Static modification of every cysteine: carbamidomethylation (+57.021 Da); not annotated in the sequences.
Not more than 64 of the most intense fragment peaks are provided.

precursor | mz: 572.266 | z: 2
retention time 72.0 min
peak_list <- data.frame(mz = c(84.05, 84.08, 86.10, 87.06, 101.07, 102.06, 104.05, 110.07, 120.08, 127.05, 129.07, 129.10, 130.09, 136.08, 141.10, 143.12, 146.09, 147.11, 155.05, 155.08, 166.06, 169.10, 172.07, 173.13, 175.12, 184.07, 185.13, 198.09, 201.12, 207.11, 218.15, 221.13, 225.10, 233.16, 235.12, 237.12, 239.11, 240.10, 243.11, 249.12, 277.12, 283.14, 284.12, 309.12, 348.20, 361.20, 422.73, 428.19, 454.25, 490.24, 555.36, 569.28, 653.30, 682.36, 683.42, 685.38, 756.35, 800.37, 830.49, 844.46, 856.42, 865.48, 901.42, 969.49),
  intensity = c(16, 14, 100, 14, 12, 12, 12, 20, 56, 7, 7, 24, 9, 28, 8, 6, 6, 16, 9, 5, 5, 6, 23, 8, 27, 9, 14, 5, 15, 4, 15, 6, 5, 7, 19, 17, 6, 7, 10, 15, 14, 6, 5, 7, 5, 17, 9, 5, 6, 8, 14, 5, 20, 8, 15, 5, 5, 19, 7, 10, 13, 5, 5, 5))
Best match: GNATFYEWR (99%)
Modified residues: none
Chemical formula: C53H70N14O15
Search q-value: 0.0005
Protein match: CDK5 regulatory subunit associated protein 3 (cdk5rap3, A0A8C4IG65)
Taxon: Dicentrarchus labrax
Measured neutral mass: 1142.517 Da
Assignments: 84.05 -> Imm-E-H2O, 87.06 -> Imm-N, 102.06 -> Imm-E, 120.08 -> Imm-F, 136.08 -> Imm-Y, 155.05 -> b2-NH3, 172.07 -> b2, 175.12 -> y1, 225.10 -> b3-H2O, 243.11 -> b3, 361.20 -> y2, 490.24 -> y3, 653.30 -> y4, 800.37 -> y5, 901.42 -> y6

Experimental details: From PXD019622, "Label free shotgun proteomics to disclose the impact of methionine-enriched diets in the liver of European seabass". Species: Dicentrarchus labrax. The sample: material: liver; time: 85 days of feeding. The protease here was trypsin. The instrument used was Q Exactive.